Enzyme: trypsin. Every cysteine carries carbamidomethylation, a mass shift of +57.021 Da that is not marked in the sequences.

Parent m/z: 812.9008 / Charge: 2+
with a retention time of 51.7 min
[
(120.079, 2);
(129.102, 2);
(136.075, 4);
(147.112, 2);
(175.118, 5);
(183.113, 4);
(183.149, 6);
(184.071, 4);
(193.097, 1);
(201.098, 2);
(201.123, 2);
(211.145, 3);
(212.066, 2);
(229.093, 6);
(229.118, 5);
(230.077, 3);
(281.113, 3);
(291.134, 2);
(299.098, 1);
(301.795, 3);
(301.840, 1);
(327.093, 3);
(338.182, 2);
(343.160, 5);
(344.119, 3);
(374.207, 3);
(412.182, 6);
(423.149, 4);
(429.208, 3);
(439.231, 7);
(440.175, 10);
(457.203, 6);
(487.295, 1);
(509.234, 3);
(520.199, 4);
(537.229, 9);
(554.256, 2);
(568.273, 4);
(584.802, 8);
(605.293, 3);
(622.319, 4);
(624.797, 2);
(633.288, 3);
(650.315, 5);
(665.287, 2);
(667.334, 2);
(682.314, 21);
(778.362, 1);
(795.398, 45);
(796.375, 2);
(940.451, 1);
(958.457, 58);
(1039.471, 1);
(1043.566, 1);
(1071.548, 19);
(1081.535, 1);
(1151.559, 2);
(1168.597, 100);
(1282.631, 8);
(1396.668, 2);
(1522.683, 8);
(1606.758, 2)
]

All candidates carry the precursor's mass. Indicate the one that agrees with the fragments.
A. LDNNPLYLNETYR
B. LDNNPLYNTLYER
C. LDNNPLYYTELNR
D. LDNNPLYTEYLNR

Chosen: A (LDNNPLYLNETYR). Matched b and y ions by option: 17 for A, 13 for B, 13 for C and 13 for D.

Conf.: very high, 99%
Peak identities: [(136.075, "Y immonium"), (175.118, "y1"), (183.149, "int. PL-CO"), (201.098, "int. NN-CO"), (201.123, "a2"), (211.145, "int. PL"), (229.093, "int. NN"), (229.118, "b2"), (230.077, "int. DN"), (338.182, "y2"), (343.160, "b3"), (344.119, "int. DNN"), (374.207, "int. PLY"), (429.208, "a4"), (439.231, "y3"), (440.175, "b4-NH3"), (457.203, "b4"), (537.229, "b5-NH3"), (554.256, "b5"), (568.273, "y4"), (584.802, "y9^2"), (650.315, "b6-NH3"), (665.287, "y5-NH3"), (667.334, "b6"), (682.314, "y5"), (778.362, "y6-NH3"), (795.398, "y6"), (940.451, "y7-H2O"), (958.457, "y7"), (1071.548, "y8"), (1151.559, "y9-NH3"), (1168.597, "y9"), (1282.631, "y10"), (1396.668, "y11")]